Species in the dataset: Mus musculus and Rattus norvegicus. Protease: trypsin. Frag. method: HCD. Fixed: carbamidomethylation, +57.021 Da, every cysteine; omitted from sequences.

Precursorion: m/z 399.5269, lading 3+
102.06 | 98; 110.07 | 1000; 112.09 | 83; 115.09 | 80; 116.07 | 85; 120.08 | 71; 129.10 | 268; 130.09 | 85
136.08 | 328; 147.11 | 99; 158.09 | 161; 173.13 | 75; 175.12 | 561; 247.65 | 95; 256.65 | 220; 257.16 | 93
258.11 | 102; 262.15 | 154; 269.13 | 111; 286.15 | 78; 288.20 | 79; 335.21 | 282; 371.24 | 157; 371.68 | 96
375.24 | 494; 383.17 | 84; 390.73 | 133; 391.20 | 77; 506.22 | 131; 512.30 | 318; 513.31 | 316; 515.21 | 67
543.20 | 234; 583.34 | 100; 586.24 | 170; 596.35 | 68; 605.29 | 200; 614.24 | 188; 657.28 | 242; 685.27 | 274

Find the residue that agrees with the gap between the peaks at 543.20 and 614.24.
The gap equals 71.04 and corresponds to alanine (A), which has a residue mass of 71.04.

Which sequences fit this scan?
* [Gln->pyro-Glu]-QRDCAAHSLR, 99%

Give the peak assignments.
* 110.07 = imm(H)
* 112.09 = imm(R-17)
* 158.09 = y1-17
* 175.12 = y1
* 247.65 = y4-18^2
* 256.65 = y4^2
* 288.20 = y2
* 375.24 = y3
* 383.17 = b3
* 512.30 = y4
* 543.20 = b4
* 583.34 = y5
* 586.24 = a5
* 614.24 = b5
* 657.28 = a6
* 685.27 = b6

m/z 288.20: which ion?
Ion y2 is the peak at m/z 288.20: the last 2 residues (LR), charge 1+.